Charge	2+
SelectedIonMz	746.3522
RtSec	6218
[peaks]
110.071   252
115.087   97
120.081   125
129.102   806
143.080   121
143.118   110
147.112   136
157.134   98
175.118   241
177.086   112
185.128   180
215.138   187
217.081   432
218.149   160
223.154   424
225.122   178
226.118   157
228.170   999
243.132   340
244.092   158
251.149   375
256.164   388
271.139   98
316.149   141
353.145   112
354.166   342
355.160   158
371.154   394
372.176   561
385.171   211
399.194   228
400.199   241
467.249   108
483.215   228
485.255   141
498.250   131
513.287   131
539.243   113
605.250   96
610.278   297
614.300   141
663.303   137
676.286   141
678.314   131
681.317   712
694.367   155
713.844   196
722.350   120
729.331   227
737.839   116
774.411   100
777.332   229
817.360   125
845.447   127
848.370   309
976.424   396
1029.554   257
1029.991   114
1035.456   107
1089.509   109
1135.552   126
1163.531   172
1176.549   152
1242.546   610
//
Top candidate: SEVSIQATAADEDR
Confidence in the match: near certain
Mods: none
Elemental formula: C59H98N18O27
Theoretical neutral mass: 1490.6849 Da
Precursor mass error: +3.3 ppm
Matched intensity: 18%
Backbone bonds with an ion: 9 of 13
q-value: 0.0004
Residues the ladder does not order: S1-E2, A10-D13
Identified fragments: 175.118: y1, 217.081: b2, 316.149: b3, 385.171: b4-H2O, 498.250: b5-H2O, 605.250: y5, 676.286: y6, 737.839: p-NH3++, 777.332: y7, 848.370: y8, 976.424: y9, 1089.509: y10, 1176.549: y11

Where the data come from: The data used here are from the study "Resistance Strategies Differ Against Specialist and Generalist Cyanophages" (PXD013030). Recorded for this sample: organism: Synechococcus; treatment: cyanophage infection. Protease for the digest: trypsin. The fragmentation method was HCD, and the measurements were made on Q Exactive.